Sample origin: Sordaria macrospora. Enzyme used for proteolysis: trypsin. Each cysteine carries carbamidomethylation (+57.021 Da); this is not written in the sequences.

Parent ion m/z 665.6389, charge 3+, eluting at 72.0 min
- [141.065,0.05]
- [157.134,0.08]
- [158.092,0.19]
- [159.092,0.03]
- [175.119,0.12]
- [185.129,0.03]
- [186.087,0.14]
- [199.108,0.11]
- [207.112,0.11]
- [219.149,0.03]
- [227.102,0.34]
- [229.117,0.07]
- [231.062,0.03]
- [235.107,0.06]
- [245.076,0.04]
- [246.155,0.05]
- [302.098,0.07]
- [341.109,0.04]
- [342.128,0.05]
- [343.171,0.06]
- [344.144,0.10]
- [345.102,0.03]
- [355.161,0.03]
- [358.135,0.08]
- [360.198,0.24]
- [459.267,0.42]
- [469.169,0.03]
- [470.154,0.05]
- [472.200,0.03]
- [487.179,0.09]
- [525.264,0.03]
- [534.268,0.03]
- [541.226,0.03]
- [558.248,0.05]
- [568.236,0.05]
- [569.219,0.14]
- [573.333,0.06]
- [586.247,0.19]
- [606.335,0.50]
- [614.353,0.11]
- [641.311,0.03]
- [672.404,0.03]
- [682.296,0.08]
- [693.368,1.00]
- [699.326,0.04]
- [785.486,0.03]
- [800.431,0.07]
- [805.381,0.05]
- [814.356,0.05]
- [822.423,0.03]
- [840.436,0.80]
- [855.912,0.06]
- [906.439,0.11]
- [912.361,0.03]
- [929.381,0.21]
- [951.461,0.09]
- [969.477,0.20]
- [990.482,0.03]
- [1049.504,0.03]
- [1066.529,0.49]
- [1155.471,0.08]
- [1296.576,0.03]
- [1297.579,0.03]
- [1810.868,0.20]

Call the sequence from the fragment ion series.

The neutral mass of the precursor (m/z 665.6389, 3+) is 1993.895 Da.

y fragments, read from the C-terminus, starting with one water and one proton (19.018):
y1 175.119: +156.101 = R
y2 246.155: +71.036 = A
y3 360.198: +114.043 = N
y4 459.267: +99.069 = V
y5 606.335: +147.068 = F
y6 693.368: +87.033 = S
y7 840.436: +147.068 = F
y8 969.477: +129.041 = E
y9 1066.529: +97.052 = P
y11 1296.576: +230.047 = a mass that would fit D + D
MH+ exceeds the last y ion by 698.33, corresponding to a gap, not read here

b ions, from the N-terminus, starting at a proton (1.007):
b2 186.087: +185.080 = tentatively A + N, or G + Q, order unknown
b4 358.135: +172.048 = tentatively D + G, order unknown
b5 487.179: +129.044 = E
b6 586.247: +99.068 = V
b7 699.326: +113.079 = L/I
b8 814.356: +115.030 = D
b9 929.381: +115.025 = D
b11 1155.471: +226.090 = tentatively E + P, order unknown

From these steps alone: <gap 185.080><gap 172.048>EVLDDPEFSFVNAR. Mass does not tell L from I, so L stands for either.

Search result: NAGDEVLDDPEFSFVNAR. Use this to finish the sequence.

NA weighs 185.080, for the gap of 185.080.
GD weighs 172.048, for the gap of 172.048.
Its calculated mass is 1993.902 Da, and the precursor gives 1993.895.

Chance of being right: 99%
Peak assignments: y(6) = 693.368; y(7) = 840.436; y(5) = 606.335; y(9) = 1066.529; y(4) = 459.267; int(PE) = 227.102; y(3) = 360.198; b(9) = 929.381; y(8) = 969.477; a(2) = 158.092; b(6) = 586.247; b(2) = 186.087; b(6)-NH3 = 569.219; y(1) = 175.119; int(PE-CO) = 199.108; int(FS-CO) = 207.112; int(DEV) = 344.144; y(8)-H2O = 951.461; b(5) = 487.179; b(4) = 358.135; b(7)-NH3 = 682.296; b(11) = 1155.471; int(GDE) = 302.098; int(EV) = 229.117; y(3)-NH3 = 343.171; int(FS) = 235.107; b(5)-NH3 = 470.154; b(8) = 814.356; int(DPE) = 342.128; b(6)-H2O = 568.236; y(2) = 246.155; a(6) = 558.248; b(7) = 699.326; int(DE) = 245.076; b(4)-NH3 = 341.109; y(11) iso1 = 1297.579; int(DD) = 231.062; y(7)-H2O = 822.423; b(5)-H2O = 469.169; y(11) = 1296.576; b(9)-NH3 = 912.361; y(9)-NH3 = 1049.504